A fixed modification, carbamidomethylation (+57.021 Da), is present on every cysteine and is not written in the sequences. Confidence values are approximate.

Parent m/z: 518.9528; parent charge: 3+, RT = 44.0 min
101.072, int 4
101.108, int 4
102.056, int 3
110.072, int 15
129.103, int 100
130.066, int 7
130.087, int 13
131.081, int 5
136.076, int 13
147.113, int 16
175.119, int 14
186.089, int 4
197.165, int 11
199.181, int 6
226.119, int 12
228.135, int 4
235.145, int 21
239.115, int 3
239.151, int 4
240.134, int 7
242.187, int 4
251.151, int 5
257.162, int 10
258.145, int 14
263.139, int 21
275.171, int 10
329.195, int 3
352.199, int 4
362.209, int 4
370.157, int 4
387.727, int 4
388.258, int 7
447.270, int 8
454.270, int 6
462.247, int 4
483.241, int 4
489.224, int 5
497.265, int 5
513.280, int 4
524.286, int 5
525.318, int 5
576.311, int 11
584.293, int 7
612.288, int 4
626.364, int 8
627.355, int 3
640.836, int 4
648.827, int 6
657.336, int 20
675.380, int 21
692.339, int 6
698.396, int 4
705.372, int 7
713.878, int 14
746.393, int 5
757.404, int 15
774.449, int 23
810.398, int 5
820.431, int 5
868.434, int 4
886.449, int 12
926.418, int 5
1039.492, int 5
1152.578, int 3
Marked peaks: 147.11: y1, 275.17: y2, 388.26: y3, 525.32: y4, 626.36: y5, 757.40: y6, 886.45: y7, 657.34: y12^2, 713.88: y13^2, 242.19: b2, 129.10: y1-H2O, 130.09: y1-NH3, 257.16: y2-H2O, 258.15: y2-NH3, 868.43: y7-H2O, 648.83: y12-NH3^2, 705.37: y13-NH3^2, 524.29: b6-NH3, 101.11: a1, 513.28: precursor-NH3^3, 186.09: GGA internal, 228.14: LGG internal, 352.20: THL internal, 370.16: MTH internal, 483.24: MTHL internal, 101.07: imm(Q), 102.06: imm(E), 110.07: imm(H)
First choice: KLGGANKEMTHLQK (0.99)
Molecular formula: C66H115N21O20S
Matched intensity: 53%
Cleavages seen: 9 of 13
From protein: Structural maintenance of chromosomes protein 1A (SMC1A, Q14683)
Species: Homo sapiens
Order not fixed by the main ion series: G3-K7
Further peaks fit a co-eluting peptide: VYVVEGSKR, 2+, precursor 518.79. Ions: 175.12: y1, 263.14: b2, 362.21: b3, 447.27: y4, 576.31: y5, 675.38: y6, 774.45: y7

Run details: Species sampled: Homo sapiens. Experimental condition: material: cell line; strain: PEO1. The protease here was trypsin. Fragmentation mode: HCD.